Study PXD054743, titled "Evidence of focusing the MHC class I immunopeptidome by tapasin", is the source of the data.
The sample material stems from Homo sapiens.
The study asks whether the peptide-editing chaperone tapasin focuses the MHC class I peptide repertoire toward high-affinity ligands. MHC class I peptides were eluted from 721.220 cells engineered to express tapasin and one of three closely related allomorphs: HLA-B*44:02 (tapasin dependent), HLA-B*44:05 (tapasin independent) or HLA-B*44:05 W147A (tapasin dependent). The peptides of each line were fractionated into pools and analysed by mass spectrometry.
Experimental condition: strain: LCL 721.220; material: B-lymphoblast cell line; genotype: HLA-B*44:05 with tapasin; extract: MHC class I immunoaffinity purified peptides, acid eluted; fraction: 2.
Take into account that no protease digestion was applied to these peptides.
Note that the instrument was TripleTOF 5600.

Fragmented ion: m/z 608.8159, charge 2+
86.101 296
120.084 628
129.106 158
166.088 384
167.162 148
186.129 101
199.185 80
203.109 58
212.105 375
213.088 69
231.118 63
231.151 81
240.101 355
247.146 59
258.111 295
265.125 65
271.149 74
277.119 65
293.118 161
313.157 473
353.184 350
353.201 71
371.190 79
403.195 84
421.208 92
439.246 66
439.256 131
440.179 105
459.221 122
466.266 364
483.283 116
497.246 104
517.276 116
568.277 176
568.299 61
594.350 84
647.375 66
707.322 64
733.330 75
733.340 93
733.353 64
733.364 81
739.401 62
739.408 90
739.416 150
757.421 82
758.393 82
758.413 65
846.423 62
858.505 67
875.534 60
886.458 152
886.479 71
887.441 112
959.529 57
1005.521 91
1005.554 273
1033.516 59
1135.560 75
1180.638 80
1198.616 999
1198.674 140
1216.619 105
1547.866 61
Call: QELIKYEFF - confident
Elemental formula: C60H85N11O16
Calculated mass: 1215.6176 Da
Bonds covered: 5 of 8
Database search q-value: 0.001
Measured neutral mass: 1215.617 Da
Order taken from the database: Q1-E2, K5-E7
Explained peaks:
ion	m/z
y1	166.088
y2	313.157
y5	733.353
y6	846.423
y7	959.529
b2	258.111
b3	371.190
b2-H2O	240.101
b3-H2O	353.184
b4-H2O	466.266
b5-H2O	594.350
b6-H2O	757.421
b6-NH3	758.413
b7-H2O	886.458
b7-NH3	887.441
b8-H2O	1033.516
b8-H2O²⁺	517.276
int KYE	421.208
int KYEF	568.277
F immonium	120.084